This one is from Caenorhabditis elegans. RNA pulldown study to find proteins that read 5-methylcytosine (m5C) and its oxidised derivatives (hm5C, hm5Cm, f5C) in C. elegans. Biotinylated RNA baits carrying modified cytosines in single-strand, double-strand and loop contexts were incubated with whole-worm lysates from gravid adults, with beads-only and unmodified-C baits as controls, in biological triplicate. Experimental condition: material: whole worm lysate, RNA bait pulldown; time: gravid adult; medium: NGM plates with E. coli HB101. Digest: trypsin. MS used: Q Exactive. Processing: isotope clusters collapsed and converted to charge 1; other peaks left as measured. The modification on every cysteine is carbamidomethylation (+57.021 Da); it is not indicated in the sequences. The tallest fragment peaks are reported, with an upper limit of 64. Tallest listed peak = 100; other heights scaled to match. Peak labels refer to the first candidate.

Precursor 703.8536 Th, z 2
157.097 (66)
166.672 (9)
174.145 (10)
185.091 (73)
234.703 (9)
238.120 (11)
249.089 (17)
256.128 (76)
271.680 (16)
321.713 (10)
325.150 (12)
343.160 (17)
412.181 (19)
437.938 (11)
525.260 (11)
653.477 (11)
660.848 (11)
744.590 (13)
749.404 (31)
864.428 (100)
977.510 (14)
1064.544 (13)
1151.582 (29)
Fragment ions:
a2 157.097
b2 185.091
b3-H2O 238.120
b3 256.128
b4-H2O 325.150
b4 343.160
b5-H2O 412.181
b6-H2O 525.260
y7 749.404
y8 864.428
y9 977.510
y10 1064.544
y11 1151.582
Assignment: SPASSLN[+0.9840]SSVLESK
Confidence: highly likely, 90%
Formula: C58H99N15O25 | Theoretical neutral mass: 1405.6937 Da | Precursor mass error: -0.7 ppm | Precursor neutral mass: 1405.693 Da